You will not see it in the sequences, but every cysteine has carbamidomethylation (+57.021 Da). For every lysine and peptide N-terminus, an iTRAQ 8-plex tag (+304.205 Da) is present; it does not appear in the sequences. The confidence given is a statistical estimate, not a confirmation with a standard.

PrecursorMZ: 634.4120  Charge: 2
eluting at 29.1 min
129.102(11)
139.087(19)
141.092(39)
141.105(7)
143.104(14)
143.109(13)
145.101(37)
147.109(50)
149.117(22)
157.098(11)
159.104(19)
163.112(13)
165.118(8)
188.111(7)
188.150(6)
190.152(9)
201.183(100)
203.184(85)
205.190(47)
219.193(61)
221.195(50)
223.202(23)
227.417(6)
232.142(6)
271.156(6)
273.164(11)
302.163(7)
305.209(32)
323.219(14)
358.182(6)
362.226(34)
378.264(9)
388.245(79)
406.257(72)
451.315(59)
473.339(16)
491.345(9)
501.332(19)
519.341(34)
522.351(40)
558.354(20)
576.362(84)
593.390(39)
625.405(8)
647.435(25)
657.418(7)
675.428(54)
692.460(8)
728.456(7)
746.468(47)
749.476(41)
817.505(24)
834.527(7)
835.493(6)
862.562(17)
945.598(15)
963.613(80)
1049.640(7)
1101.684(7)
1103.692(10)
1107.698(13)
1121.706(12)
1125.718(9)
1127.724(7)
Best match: TIGVAAK
Match confidence: very high
PTMs: only the fixed ones; Formula: C43[13C]14H102N14[15N]2O15; Matched intensity: 39%; Precursor neutral mass: 1266.809 Da; Stretches of unproven order: none
Fragment annotation:
451.315,y1
522.351,y2
593.390,y3
692.460,y4
749.476,y5
862.562,y6
406.257,b1
519.341,b2
576.362,b3
675.428,b4
746.468,b5
817.505,b6
501.332,b2-18
558.354,b3-18
657.418,b4-18
728.456,b5-18
378.264,a1
491.345,a2
647.435,a4
625.405,parent-18^2
305.209,tag ion

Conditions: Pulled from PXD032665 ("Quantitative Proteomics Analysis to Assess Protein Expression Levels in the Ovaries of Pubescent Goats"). The biological source of the sample is Capra hircus. Experimental condition: strain: Anhui white goat; material: ovary; itraq mix: prepubertal and pubertal ovaries. The protease here was trypsin. The peptides were measured on Q Exactive HF.